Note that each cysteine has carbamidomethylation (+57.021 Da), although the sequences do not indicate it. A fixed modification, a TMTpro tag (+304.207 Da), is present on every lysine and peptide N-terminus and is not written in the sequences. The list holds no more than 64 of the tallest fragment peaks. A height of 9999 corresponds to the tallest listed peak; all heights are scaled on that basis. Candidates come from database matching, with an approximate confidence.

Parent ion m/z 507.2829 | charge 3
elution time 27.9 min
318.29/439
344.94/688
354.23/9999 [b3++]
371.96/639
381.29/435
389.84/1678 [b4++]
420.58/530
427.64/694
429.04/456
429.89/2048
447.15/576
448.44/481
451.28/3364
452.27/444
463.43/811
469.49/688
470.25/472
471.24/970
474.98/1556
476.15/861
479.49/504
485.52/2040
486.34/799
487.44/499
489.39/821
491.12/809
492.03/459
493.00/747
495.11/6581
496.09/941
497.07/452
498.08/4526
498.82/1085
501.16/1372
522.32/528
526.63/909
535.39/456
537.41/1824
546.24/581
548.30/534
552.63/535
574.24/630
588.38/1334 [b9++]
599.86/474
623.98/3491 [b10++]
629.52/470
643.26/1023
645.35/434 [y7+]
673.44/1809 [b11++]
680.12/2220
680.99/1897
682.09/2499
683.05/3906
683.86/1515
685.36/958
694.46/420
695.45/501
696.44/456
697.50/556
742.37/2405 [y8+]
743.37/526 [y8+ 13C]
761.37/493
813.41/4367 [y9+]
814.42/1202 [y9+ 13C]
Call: RMDAPASAAAVR (99%)
Chemical formula: C57[13C]7H111N19[15N]2O19S
Theoretical neutral mass: 1518.8261 Da
Mass error: +0.5 ppm
Cleavages seen: 6 of 11
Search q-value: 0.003
From protein: Aflatoxin B1 aldehyde reductase member 2 (AKR7A2, O43488)
Residues: 50-61
Precursor neutral mass: 1518.827 Da
Residues the ladder does not order: R1-D3, A6-A9

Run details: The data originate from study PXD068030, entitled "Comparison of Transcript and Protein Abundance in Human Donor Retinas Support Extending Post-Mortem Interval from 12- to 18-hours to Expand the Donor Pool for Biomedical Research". Sample from Homo sapiens. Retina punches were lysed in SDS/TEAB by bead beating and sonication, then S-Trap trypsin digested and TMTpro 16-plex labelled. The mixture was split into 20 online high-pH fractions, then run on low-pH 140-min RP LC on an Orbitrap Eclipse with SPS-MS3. Conditions of this sample: material: retina (macular punch inferior to fovea); mixed in multiplex: post-mortem interval 12 h and 18 h, 7 donors; fraction: high pH fraction 20% acetonitrile. Cleaved with trypsin. The measurements used Orbitrap Eclipse as the mass spectrometer and CID for fragmentation. Fragment tolerance: 0.5 m/z.